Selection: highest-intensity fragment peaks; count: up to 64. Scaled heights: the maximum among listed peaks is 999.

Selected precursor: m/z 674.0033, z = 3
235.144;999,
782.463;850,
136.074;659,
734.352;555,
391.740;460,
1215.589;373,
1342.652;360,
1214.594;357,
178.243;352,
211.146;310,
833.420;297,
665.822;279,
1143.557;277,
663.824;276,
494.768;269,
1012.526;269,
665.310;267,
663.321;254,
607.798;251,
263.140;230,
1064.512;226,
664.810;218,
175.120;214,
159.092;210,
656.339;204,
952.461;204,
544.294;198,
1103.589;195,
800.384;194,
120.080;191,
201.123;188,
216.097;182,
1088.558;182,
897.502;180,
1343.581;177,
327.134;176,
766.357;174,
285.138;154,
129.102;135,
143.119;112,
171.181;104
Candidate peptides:
1. YVTTNVQAMDDPHFILR, very strong
Chemical formula: C90H138N24O27S | Intensity explained: 56% | Bond coverage: 8 of 16 | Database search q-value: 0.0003 | Order taken from the database: Y1-V2, T3-V6, P12-L16
Fragment annotation: 120.080 [imm. F], 136.074 [imm. Y], 175.120 [y1], 201.123 [int(VT)], 216.097 [int(TN)], 235.144 [a2], 263.140 [b2], 391.740 [y6 2+], 607.798 [y10 2+], 663.321 [y11-NH3 2+], 663.824 [y11-NH3 2+ M+1], 782.463 [y6], 897.502 [y7], 1012.526 [y8], 1143.557 [y9], 1214.594 [y10], 1215.589 [y10 M+1], 1342.652 [y11]

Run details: Sample conditions: organism: Saccharomyces cerevisiae. Digestion enzyme: trypsin. Tandem mass spectra were obtained by HCD.